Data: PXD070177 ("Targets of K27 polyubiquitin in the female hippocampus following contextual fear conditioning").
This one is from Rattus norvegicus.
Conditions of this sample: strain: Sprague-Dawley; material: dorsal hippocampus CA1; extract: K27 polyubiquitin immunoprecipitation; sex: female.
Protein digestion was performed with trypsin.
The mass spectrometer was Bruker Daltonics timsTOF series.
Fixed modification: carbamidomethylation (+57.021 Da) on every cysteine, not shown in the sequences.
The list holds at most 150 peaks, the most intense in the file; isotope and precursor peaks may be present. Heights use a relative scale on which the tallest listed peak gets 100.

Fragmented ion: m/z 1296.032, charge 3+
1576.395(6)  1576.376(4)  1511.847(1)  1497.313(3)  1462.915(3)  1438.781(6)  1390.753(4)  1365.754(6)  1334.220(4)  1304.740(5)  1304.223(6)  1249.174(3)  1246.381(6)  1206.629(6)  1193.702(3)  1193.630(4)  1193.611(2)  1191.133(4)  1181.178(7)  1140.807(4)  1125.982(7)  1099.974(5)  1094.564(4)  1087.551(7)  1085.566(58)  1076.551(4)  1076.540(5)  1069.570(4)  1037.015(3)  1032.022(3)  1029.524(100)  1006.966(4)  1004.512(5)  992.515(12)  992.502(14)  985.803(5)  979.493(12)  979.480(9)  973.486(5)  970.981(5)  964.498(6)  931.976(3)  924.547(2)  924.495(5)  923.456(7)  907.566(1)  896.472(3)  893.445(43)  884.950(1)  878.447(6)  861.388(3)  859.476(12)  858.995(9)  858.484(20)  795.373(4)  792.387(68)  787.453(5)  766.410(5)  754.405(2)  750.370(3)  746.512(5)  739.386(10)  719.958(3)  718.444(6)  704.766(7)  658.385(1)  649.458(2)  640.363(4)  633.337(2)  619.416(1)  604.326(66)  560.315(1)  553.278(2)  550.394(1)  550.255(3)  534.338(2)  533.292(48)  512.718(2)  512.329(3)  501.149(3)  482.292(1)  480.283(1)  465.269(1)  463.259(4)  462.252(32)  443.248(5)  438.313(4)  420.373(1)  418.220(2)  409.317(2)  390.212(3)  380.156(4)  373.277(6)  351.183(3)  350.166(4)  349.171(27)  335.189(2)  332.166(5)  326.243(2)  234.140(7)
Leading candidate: YFSFPGELLMRMLQMLVLPLIISSLVTGMAALDSK picked at isotope +1 - 90%
Mods: none
Share of listed intensity explained: 50%
Protein match: Excitatory amino acid transporter 1 (Slc1a3, P24942)
Protein positions: 80-114
Measured neutral mass: 3885.074 Da (M+1 peak)
Residues the ladder does not order: Y1-L16, V17-L18, P19-S24, G28-M29, S34-K35
Fragment annotation: [(234.14, "y(2)"), (326.24, "int LVL"), (349.17, "y(3)"), (380.16, "b(3)-H2O"), (462.25, "y(4)"), (463.26, "y(4) 13C"), (533.29, "y(5)"), (604.33, "y(6)"), (792.39, "y(8)"), (858.48, "y(17) 2+"), (893.45, "y(9)"), (970.98, "b(16)-NH3 2+"), (979.49, "b(16) 2+"), (992.50, "y(10)"), (1076.55, "b(18)-H2O 2+"), (1085.57, "b(18) 2+"), (1390.75, "b(24) 2+"), (1438.78, "b(25)-NH3 2+")]